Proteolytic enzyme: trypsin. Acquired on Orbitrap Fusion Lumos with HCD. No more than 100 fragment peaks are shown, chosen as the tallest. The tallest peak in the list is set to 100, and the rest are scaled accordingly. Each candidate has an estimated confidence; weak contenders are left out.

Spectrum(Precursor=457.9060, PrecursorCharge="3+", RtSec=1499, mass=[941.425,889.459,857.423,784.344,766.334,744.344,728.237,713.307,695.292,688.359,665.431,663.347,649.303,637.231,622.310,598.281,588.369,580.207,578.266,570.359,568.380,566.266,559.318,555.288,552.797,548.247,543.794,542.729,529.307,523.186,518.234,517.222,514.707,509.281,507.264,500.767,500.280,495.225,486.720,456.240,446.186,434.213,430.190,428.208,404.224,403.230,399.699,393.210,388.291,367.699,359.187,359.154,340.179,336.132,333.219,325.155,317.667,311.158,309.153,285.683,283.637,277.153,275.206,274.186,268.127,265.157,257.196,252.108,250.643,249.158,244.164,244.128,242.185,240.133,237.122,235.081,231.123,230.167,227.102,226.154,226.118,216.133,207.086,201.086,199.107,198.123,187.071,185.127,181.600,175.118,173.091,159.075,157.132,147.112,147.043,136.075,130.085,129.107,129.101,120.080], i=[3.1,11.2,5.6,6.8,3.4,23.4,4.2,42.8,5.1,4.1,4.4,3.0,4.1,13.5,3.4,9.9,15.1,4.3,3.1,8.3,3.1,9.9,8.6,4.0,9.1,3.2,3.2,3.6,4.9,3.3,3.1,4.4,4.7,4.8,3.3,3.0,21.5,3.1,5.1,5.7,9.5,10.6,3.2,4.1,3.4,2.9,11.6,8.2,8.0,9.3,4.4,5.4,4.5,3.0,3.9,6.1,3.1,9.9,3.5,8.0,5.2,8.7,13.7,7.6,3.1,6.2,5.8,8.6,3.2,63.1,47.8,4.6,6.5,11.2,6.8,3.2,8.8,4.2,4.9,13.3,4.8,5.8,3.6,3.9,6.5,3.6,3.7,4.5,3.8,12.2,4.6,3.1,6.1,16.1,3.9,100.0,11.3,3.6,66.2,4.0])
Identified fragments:
y1-H2O	129.101
b7	713.307
y1	147.112
y5	588.369
y2	275.206
y1-NH3	130.085
a3	240.133
y8	889.459
b6	598.281
internal SKDD	446.186
y10^2+	552.797
y5-H2O	570.359
y5-H2O^2+	285.683
y3	388.291
b8	784.344
y2-H2O	257.196
internal KDD	359.154
b7-H2O	695.292
y9^2+	509.281
internal GVS-H2O	226.118
internal GVS	244.128
y4^2+	230.167
b8-H2O	766.334
y10-H2O^2+	543.794
internal KDDA	430.190
b3	268.127
y9-NH3^2+	500.767
Rank 1: [Glu->pyro-Glu]-EGVSKDDAEALKK
ID confidence: 0.65
Observed mass: 1370.696 Da